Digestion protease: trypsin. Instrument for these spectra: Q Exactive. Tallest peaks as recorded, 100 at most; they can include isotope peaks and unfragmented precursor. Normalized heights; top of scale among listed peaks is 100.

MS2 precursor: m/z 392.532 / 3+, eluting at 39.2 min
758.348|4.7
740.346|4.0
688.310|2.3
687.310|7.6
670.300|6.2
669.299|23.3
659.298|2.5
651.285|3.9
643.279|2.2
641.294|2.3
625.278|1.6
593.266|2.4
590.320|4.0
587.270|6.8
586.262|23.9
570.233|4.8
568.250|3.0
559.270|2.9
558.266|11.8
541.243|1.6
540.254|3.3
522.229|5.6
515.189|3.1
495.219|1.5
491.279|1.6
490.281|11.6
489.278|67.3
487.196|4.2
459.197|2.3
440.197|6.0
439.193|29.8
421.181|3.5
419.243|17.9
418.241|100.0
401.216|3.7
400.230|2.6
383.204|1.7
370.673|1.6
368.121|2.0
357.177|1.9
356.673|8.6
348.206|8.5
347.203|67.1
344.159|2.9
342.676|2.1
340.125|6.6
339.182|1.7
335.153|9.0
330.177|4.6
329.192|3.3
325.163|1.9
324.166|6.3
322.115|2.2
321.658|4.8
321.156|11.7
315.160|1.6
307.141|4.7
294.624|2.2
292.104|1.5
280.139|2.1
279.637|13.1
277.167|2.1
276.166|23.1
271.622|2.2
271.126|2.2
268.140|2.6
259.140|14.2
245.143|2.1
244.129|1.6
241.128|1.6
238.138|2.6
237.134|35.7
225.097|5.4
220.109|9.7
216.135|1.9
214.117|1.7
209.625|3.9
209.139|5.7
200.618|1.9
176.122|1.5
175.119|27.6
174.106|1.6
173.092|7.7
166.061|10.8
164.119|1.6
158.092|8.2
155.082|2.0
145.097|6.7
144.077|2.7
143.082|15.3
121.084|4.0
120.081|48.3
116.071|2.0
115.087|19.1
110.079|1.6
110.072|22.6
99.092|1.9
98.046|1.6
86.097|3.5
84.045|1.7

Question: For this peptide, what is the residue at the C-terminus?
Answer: Arginine, i.e. R.

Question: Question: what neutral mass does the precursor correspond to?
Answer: That works out to 1174.574 Da: (m/z − 1.00728) × 3.

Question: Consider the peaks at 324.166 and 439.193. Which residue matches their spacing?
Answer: Difference 115.027, in line with aspartate (D) (residue mass 115.027).

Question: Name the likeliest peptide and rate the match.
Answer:
- VHSDFTAAATR: 99%

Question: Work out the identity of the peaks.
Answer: 175.119 y1, 276.166 y2, 347.203 y3, 174.106 y3++, 418.241 y4, 209.625 y4++, 489.278 y5, 245.143 y5++, 590.320 y6, 237.134 b2, 324.166 b3, 439.193 b4, 586.262 b5, 687.310 b6, 344.159 b6++, 758.348 b7, 158.092 y1-NH3, 259.140 y2-NH3, 329.192 y3-H2O, 330.177 y3-NH3, 400.230 y4-H2O, 401.216 y4-NH3, 200.618 y4-H2O++, 421.181 b4-H2O, 568.250 b5-H2O, 669.299 b6-H2O, 335.153 b6-H2O++, 370.673 b7-H2O++, 209.139 a2, 558.266 a5, 115.087 internal-AA-CO, 143.082 internal-AA, 145.097 internal-TA-CO, 155.082 internal-TA-H2O, 173.092 internal-TA, 214.117 internal-AAA, 225.097 internal-HS, 244.129 internal-TAA, 322.115 internal-HSD-H2O, 340.125 internal-HSD, 487.196 internal-HSDF, 110.072 imm(H), 120.081 imm(F), 121.084 imm(F) iso1, 176.122 y1 iso1, 238.138 b2 iso1, 277.167 y2 iso1, 348.206 y3 iso1, 419.243 y4 iso1, 440.197 b4 iso1, 490.281 y5 iso1, 559.270 a5 iso1, 587.270 b5 iso1, 670.300 b6-H2O iso1, 688.310 b6 iso1

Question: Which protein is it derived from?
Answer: Clustered mitochondria protein homolog (CLUH, O75153, Homo sapiens), residues 385 to 395; number of other genes with the same peptide: 1.

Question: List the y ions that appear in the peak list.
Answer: y1, y2, y3, y4, y5 and y6.

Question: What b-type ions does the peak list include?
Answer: b2, b3, b4, b5, b6 and b7.

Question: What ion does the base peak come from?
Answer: m/z 418.241 is identified as y4, representing the last 4 residues (AATR), charge 1+.